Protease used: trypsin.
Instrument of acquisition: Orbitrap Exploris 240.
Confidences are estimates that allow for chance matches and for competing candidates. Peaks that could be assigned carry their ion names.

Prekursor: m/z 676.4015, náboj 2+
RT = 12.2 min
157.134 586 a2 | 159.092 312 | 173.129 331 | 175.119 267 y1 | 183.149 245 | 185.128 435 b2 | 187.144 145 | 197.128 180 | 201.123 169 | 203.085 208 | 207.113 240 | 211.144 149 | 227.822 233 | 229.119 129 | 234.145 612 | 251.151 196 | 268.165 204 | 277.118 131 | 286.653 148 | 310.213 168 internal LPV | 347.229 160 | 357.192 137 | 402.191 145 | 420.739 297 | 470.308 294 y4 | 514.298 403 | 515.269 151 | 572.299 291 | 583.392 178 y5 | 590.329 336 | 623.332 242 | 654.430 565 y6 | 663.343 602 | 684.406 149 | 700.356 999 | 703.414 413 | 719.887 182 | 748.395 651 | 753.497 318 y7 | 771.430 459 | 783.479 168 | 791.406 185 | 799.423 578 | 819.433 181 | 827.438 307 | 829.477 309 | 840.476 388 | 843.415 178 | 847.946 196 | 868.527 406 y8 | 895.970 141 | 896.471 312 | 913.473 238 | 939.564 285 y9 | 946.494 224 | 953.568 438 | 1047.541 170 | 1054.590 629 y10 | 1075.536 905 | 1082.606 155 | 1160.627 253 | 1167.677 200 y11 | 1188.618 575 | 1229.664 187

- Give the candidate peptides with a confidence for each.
  ALLDADVALPVVR
Est. probability: 99%

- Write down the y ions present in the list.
  y1, y4, y5, y6, y7, y8, y9, y10 and y11.

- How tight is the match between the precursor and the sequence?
  The error is +1.0 ppm, given a calculated m/z of 676.4008.

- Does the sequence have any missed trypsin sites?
  None were missed.